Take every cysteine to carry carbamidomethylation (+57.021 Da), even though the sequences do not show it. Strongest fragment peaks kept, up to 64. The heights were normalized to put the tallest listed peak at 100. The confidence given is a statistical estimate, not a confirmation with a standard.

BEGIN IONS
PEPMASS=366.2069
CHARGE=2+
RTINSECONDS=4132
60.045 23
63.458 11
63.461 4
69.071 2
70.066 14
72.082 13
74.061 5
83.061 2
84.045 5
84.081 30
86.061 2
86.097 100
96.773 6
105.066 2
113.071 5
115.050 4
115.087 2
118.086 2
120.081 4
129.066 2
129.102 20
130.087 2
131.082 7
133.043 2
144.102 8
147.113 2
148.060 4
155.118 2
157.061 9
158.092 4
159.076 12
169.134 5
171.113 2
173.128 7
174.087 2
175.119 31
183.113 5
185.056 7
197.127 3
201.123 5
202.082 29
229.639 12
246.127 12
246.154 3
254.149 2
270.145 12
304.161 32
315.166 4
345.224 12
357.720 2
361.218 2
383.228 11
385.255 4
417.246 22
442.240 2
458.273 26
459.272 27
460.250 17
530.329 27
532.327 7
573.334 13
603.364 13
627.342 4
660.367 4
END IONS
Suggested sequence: SAGVLER
Reliability: likely
Annotation:
60.045: a1
72.082: V immonium
84.045: E-H2O immonium
86.097: L/I immonium
131.082: a2
158.092: y1-NH3
159.076: b2
175.119: y1
304.161: y2
315.166: b4
417.246: y3
573.334: y5
627.342: y6-NH3

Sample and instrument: Digestion protease: trypsin. The mass spectrometer used was Q Exactive, with HCD as the fragmentation method.